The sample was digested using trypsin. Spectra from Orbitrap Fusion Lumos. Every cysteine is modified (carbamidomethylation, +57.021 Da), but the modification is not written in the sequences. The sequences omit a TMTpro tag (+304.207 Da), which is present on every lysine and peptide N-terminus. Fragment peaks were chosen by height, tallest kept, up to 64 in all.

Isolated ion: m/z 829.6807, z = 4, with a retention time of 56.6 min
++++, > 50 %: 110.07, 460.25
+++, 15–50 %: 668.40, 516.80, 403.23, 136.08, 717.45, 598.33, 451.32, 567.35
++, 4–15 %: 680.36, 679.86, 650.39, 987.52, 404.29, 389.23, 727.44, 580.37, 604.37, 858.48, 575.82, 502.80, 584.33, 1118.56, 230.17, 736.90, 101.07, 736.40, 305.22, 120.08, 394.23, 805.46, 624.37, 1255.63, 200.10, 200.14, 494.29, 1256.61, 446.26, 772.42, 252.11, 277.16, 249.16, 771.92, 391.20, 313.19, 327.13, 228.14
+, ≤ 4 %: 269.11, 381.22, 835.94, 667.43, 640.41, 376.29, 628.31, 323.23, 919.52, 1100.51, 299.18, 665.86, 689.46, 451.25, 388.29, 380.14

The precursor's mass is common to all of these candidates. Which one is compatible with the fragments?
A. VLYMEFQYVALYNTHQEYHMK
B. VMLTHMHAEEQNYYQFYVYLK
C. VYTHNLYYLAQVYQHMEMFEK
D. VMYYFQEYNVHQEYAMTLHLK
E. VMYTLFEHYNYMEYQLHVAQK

Select C (VYTHNLYYLAQVYQHMEMFEK).

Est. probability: 99%
Peak assignments: {"451.32": "y1 +K", "580.37": "y2 +E", "727.44": "y3 +F", "858.48": "y4 +M", "987.52": "y5 +E", "1118.56": "y6 +M", "1255.63": "y7 +H", "628.31": "y7^2", "404.29": "b1 +V", "567.35": "b2 +Y", "668.40": "b3 +T", "805.46": "b4 +H", "403.23": "b4^2", "460.25": "b5^2 +N", "516.80": "b6^2 +L", "598.33": "b7^2 +Y", "679.86": "b8^2 +Y", "736.40": "b9^2 +L", "771.92": "b10^2 +A", "835.94": "b11^2 +Q", "650.39": "b3-18", "394.23": "b4-18^2", "451.25": "b5-18^2", "376.29": "a1", "640.41": "a3", "200.10": "internal AQ", "200.14": "internal NL-28", "228.14": "internal NL", "249.16": "internal LY-28", "252.11": "internal HN", "269.11": "internal HM", "277.16": "internal LY", "313.19": "internal LAQ", "327.13": "internal YY", "391.20": "internal NLY", "101.07": "Imm-Q", "110.07": "Imm-H", "120.08": "Imm-F", "136.08": "Imm-Y", "305.22": "cleaved tag", "680.36": "b8^2 isotope", "736.90": "b9^2 isotope", "772.42": "b10^2 isotope"}